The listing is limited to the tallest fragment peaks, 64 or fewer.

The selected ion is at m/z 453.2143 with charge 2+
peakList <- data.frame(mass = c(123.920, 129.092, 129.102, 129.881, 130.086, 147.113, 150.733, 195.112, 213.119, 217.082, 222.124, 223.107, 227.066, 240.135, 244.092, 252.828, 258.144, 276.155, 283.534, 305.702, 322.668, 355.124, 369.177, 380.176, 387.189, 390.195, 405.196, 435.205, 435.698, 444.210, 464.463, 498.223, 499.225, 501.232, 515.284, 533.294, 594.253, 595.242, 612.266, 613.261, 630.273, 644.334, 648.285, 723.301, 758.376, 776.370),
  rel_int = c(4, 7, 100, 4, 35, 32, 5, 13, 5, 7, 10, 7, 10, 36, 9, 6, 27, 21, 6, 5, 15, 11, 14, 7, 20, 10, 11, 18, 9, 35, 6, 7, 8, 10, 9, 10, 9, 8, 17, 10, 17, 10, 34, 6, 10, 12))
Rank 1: EDQKEEK (low, 50%); or EKEENEK (very low, 35%)
More than one sequence is compatible with the scan.
Neutral mass: 904.414 Da
Assignments, taking the likeliest candidate: y1-18 at 129.10, y1-17 at 130.09, y1 at 147.11, a2 at 217.08, b2-18 at 227.07, int. DQ at 244.09, y2-18 at 258.14, y2 at 276.16, y5-17^2+ at 322.67, b3-18 at 355.12, y6-17^2+ at 380.18, y3-18 at 387.19, y3 at 405.20, prec-18^2+ at 444.21, b4 at 501.23, y4-18 at 515.28, y4 at 533.29, b5-18 at 612.27, b5 at 630.27, y5-17 at 644.33, y6-18 at 758.38, y6 at 776.37

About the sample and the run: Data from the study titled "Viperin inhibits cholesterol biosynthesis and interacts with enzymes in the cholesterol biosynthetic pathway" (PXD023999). This sample is of Homo sapiens origin. The study asks how the antiviral protein viperin affects cholesterol biosynthesis and which proteins it binds. FLAG-tagged viperin or empty vector was expressed in HEK293T cells, and anti-FLAG immunoprecipitates were analysed by label-free proteomics in triplicate to define the viperin interactome. Recorded for this sample: strain: HEK293T; material: cells; genotype: 3x-FLAG-viperin overexpression; treatment: anti-FLAG pull-down; extract: anti-FLAG immunoprecipitation. Cleavage enzyme: trypsin. Instrument used: Orbitrap Fusion. Fragmentation used: HCD.